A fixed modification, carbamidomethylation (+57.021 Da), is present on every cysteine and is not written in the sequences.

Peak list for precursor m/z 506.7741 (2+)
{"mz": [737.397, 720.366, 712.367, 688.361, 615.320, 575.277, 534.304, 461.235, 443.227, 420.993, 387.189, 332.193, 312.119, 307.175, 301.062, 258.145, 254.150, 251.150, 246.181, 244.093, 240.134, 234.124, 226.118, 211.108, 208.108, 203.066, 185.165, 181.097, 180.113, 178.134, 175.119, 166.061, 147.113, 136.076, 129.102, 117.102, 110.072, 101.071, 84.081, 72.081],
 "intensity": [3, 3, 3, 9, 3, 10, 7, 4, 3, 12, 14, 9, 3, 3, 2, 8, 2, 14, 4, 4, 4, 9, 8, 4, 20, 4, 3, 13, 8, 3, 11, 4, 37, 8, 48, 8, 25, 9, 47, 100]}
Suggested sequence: QPVLNEGQK
Est. probability: 0.99
Runners-up: none in contention
Chemical formula: C43H73N13O15
Bond coverage: 6 of 8
Protein: Putative proline--tRNA ligase YHR020W (YHR020W, P38708)
Protein's organism: Saccharomyces cerevisiae
Measured neutral mass: 1011.534 Da
Peptide ends: one end was not made by the enzyme
Order not shown by the fragments: Q1-P2, G7-Q8
Peak identities:
| m/z | ion |
|---|---|
| 72.08 | imm. V |
| 84.08 | imm. K-NH3 |
| 101.07 | a1+ |
| 129.10 | y1-H2O+ |
| 147.11 | y1+ |
| 208.11 | b2-H2O+ |
| 226.12 | b2+ |
| 244.09 | int NE |
| 258.15 | y2-NH3+ |
| 307.18 | b3-H2O+ |
| 332.19 | y3+ |
| 443.23 | y4-H2O+ |
| 461.24 | y4+ |
| 534.30 | b5-H2O+ |
| 575.28 | y5+ |
| 688.36 | y6+ |
| 720.37 | b7-H2O+ |

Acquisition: The sample derives from Saccharomyces cerevisiae. Recorded for this sample: medium: YPD. Protein digestion was performed with trypsin. The mass spectrometer used for acquisition was Q Exactive HF.